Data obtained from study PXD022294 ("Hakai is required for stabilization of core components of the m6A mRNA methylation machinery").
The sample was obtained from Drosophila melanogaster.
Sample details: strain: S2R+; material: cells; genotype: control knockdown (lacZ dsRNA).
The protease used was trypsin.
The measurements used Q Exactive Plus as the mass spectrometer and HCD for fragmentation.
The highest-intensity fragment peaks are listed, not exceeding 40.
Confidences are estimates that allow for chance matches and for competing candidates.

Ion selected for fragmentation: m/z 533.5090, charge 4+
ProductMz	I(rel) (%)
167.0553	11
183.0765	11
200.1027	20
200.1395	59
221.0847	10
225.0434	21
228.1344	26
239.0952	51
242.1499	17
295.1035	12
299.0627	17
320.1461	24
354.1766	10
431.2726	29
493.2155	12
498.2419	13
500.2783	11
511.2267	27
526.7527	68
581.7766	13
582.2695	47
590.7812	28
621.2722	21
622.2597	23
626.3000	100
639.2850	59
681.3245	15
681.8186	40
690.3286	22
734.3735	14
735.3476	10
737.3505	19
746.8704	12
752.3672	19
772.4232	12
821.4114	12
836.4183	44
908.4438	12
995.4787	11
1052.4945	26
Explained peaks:
- 200.1027: int AQ
- 242.1499: int QL
- 320.1461: b6^2
- 431.2726: y3
- 493.2155: b5-H2O
- 498.2419: y9^2
- 511.2267: b5
- 526.7527: y10^2
- 581.7766: y11-H2O^2
- 582.2695: y11-NH3^2
- 590.7812: y11^2
- 621.2722: b6-H2O
- 622.2597: b6-NH3
- 626.3000: y12^2
- 639.2850: b6
- 681.3245: y13-H2O^2
- 681.8186: y13-NH3^2
- 690.3286: y13^2
- 734.3735: y6
- 735.3476: b7-NH3
- 746.8704: y14^2
- 752.3672: b7
- 821.4114: y7
- 908.4438: y8
- 995.4787: y9
- 1052.4945: y10
Call: QHSSAQLQAQGSSSSTDQRK (0.99)
Mods: none | Chemical formula: C83H139N31O35 | Monoisotopic mass: 2130.0050 Da | Mass error: +0.9 ppm | Matched intensity: 69% | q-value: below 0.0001 | Species: Drosophila melanogaster